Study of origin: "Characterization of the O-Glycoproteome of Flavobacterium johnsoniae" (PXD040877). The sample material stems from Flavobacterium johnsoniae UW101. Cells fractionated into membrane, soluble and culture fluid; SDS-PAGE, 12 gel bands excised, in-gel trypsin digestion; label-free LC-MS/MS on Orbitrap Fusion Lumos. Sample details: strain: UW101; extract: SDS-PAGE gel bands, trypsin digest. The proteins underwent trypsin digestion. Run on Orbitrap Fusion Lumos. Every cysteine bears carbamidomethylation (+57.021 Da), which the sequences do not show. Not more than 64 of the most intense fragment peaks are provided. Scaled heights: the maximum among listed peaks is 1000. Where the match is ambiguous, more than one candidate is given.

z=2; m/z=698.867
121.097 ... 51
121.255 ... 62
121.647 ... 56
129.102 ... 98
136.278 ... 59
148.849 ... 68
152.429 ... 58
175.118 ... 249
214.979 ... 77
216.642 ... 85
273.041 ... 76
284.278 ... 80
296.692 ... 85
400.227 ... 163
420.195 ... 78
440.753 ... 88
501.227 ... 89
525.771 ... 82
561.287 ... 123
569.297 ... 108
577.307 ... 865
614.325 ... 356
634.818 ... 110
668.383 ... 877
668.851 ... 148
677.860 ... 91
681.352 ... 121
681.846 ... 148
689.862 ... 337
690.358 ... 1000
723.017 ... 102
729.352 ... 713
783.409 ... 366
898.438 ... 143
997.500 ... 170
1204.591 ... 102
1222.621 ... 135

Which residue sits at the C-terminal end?
Arginine (R)

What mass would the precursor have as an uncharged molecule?
In daltons, 1395.719, from (m/z − 1.00728) × 2.

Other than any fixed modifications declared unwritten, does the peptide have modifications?
Negative.

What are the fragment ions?
175.118 y(1), 400.227 b(3), 525.771 b(9)²⁺, 561.287 b(10)²⁺, 577.307 y(10)²⁺, 614.325 b(5), 634.818 y(11)²⁺, 668.383 y(6), 689.862 precursor-H2O²⁺, 690.358 precursor-NH3²⁺, 729.352 b(6), 783.409 y(7), 898.438 y(8), 997.500 y(9), 1204.591 b(11)-H2O, 1222.621 b(11)

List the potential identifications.
- KDRVDDALHATR - high, 99%